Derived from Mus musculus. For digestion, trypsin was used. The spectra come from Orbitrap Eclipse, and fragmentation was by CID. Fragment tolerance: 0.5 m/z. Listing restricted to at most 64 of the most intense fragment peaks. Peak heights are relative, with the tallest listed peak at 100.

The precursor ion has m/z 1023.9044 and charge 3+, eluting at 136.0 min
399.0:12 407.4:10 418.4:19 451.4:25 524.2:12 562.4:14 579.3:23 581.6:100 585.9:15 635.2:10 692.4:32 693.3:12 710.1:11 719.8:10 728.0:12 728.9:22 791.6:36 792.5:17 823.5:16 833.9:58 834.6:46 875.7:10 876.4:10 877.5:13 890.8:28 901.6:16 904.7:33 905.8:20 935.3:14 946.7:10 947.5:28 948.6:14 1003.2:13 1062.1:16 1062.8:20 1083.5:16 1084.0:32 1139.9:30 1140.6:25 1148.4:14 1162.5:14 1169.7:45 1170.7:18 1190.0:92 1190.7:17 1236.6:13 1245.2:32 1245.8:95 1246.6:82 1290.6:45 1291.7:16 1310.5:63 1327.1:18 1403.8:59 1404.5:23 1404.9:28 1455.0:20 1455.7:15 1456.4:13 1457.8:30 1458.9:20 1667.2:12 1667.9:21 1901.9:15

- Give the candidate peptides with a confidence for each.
  1) (tmtpro)-LYPPGDVDEIPDWVHQLVIQK(tmtpro) [0.99]

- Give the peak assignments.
  451.4 is y1, 579.3 is y2, 692.4 is y3, 791.6 is y4, 904.7 is y5, 1169.7 is y7, 635.2 is y8^2, 1455.0 is y9, 728.0 is y9^2, 1667.2 is y11, 833.9 is y11^2, 890.8 is y12^2, 1062.1 is y15^2, 1148.4 is y17^2, 1245.2 is y19^2, 1327.1 is y20^2, 418.4 is b1, 947.5 is b6, 1290.6 is b9, 1403.8 is b10, 901.6 is b13^2, 1084.0 is b16^2, 1190.0 is b18^2, 1310.5 is b20^2, 562.4 is y2-NH3, 581.6 is b2 or b8^2, 693.3 is y3 isotope, 792.5 is y4 isotope, 905.8 is y5 isotope, 948.6 is b6 isotope, 1170.7 is y7 isotope, 1291.7 is b9 isotope

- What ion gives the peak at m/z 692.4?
  m/z 692.4 is y3: the last 3 residues (IQK), charge 1+.